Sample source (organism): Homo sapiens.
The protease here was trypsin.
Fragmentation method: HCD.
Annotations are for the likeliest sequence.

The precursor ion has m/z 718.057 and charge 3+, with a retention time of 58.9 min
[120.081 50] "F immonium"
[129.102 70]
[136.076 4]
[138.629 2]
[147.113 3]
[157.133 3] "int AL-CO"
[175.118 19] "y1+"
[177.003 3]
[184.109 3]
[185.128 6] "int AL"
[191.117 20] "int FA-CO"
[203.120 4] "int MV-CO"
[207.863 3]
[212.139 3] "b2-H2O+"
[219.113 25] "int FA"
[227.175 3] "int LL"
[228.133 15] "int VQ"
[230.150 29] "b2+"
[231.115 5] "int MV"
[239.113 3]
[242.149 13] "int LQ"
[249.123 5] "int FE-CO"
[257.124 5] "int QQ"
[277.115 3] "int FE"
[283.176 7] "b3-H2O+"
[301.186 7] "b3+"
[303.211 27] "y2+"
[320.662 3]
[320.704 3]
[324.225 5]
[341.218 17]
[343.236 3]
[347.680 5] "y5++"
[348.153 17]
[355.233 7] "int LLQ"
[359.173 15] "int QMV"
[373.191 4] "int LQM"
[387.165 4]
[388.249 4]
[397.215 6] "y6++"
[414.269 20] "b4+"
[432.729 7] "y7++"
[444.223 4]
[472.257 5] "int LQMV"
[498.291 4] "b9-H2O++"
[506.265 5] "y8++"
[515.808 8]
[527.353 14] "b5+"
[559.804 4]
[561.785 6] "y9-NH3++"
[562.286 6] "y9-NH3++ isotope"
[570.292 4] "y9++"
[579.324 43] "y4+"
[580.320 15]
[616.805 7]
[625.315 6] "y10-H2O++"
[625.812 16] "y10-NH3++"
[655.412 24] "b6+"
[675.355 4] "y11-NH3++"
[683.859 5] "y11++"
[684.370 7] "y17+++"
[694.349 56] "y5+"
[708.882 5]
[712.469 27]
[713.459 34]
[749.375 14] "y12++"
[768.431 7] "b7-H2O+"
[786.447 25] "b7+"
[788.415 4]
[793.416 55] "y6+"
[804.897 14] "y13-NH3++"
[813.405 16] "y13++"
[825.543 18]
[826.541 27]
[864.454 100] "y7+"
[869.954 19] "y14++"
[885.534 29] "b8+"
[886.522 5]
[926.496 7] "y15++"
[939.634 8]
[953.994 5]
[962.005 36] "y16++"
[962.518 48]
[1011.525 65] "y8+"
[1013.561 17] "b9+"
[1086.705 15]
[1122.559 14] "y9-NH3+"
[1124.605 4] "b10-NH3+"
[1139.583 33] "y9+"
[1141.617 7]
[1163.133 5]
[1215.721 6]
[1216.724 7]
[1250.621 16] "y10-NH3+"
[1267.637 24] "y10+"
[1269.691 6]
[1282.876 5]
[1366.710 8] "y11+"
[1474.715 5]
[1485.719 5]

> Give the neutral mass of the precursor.
2151.149 Da, calculated as (m/z − 1.00728) × 3.

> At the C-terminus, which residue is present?
Arginine (R)

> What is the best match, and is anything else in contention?
TKALLQMVQQFAVDFEKR 0.99